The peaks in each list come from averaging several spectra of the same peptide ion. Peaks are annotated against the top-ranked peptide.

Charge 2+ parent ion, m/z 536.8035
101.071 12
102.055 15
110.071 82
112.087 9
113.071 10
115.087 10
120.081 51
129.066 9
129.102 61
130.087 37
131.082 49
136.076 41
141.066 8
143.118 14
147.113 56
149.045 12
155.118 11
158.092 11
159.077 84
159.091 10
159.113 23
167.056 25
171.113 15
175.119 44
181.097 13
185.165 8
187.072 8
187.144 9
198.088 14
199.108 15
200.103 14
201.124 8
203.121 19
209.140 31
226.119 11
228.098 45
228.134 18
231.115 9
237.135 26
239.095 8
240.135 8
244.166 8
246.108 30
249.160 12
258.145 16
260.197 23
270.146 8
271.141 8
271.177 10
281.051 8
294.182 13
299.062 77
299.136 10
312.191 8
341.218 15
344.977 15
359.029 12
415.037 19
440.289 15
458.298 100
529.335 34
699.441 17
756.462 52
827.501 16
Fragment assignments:
m/z 458.298: y4
m/z 159.077: b2
m/z 129.102: y1-H2O
m/z 147.113: y1
m/z 756.462: y8
m/z 131.082: a2
m/z 228.098: b3-H2O
m/z 130.087: y1-NH3
m/z 529.335: y5
m/z 246.108: b3
m/z 260.197: y2
m/z 228.134: GGL internal
m/z 699.441: y7
m/z 827.501: y9
m/z 341.218: y7-H2O++
m/z 440.289: y4-H2O
m/z 294.182: PTL-H2O internal
m/z 299.136: b4-H2O
m/z 270.146: APT internal
m/z 141.066: b2-H2O
m/z 312.191: PTL internal
Candidates: {"TGSAGGLAPTLK": "very strong, 99%"}
PTMs: none; Chemical formula: C46H81N13O16; Calculated monoisotopic mass: 1071.5924 Da; Intensity explained: 47%; Bonds covered: 8 of 11; Source protein: 5'-methylthioadenosine/S-adenosylhomocysteine nucleosidase (mtnN, P0AF12); Position in protein: 74-85; Protein's organism: Escherichia coli; Order not fixed by the main ion series: T1-G2, G6-L7, P9-T10

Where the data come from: Derived from Escherichia coli. Acquired with HCD fragmentation.